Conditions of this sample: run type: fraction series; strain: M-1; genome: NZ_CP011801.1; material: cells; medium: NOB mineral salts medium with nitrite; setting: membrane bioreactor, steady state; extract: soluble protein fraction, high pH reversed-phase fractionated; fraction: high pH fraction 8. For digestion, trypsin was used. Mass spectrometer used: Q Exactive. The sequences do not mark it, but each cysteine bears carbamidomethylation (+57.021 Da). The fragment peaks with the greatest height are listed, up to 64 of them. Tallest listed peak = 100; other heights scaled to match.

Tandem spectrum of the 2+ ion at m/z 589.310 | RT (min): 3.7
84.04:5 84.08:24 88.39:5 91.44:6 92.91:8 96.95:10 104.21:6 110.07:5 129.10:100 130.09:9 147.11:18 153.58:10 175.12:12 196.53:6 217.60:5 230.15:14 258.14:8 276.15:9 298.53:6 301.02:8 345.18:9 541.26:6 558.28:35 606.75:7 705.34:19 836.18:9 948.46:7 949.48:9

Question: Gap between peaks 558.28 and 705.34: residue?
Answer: Peak-to-peak difference 147.06; matches phenylalanine (F), residue mass 147.07.

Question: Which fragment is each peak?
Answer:
147.11: y1
276.15: y2
558.28: y5
705.34: y6
948.46: y8
230.15: b2
345.18: b3
129.10: y1-H2O
130.09: y1-NH3
258.14: y2-H2O
541.26: y5-NH3
84.04: imm. E-H2O
84.08: imm. K-NH3

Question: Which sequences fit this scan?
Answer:
1. TKDKFPANEK (99%)